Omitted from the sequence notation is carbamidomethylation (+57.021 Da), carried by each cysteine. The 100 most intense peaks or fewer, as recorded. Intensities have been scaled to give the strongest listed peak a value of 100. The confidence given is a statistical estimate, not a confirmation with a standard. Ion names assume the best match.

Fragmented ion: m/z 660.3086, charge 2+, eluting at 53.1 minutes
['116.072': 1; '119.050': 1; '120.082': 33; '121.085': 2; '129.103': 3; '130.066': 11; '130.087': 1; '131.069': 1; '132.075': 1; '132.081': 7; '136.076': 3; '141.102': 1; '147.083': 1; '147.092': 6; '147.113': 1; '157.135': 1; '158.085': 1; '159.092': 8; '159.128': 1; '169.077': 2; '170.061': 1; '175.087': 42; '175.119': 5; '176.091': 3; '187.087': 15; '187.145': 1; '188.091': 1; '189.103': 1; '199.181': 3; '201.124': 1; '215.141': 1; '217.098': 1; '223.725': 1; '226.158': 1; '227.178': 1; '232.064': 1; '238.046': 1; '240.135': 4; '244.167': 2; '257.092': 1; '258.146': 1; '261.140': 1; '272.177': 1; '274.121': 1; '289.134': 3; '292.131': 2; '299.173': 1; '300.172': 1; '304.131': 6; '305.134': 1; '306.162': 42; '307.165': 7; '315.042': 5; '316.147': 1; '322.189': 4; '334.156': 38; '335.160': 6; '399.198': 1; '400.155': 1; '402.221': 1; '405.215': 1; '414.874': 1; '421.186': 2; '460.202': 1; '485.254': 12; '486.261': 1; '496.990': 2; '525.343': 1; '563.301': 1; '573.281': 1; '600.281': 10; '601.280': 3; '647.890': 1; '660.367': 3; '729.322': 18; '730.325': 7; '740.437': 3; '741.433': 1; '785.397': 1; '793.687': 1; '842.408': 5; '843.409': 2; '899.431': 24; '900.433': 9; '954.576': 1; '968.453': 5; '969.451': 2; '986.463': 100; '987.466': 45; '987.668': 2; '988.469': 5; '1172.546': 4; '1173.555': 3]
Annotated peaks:
mz,ion
175.119,y1 +R
322.189,y2 +F
485.254,y3 +Y
600.281,y4 +D
729.322,y5 +E
842.408,y6 +L
899.431,y7 +G
986.463,y8 +S
1172.546,y9 +W
334.156,b2 +FW
421.186,b3 +S
968.453,y8-H2O
316.147,b2-H2O
460.202,b4-H2O
573.281,b5-H2O
306.162,a2
240.135,int SGL-H2O
258.146,int SGL
274.121,int WS
120.082,immonium F
136.076,immonium Y
159.092,immonium W
121.085,immonium F isotope
307.165,a2 isotope
335.160,b2 isotope
486.261,y3 isotope
601.280,y4 isotope
730.325,y5 isotope
843.409,y6 isotope
900.433,y7 isotope
969.451,y8-H2O isotope
987.466,y8 isotope
988.469,y8 2nd isotope
1173.555,y9 isotope
Match: FWSGLEDYFR
Confidence: very strong
Formula: C64H82N14O17
Monoisotopic mass: 1318.5982 Da
Share of listed intensity explained: 73%
Bonds covered: 9 of 9
From protein: Protein Aster-B (GRAMD1B, Q3KR37)
Protein positions: 520-529
Observed mass: 1318.603 Da
Stretches of unproven order: none

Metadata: The sample was obtained from Homo sapiens. Fragmentation by HCD.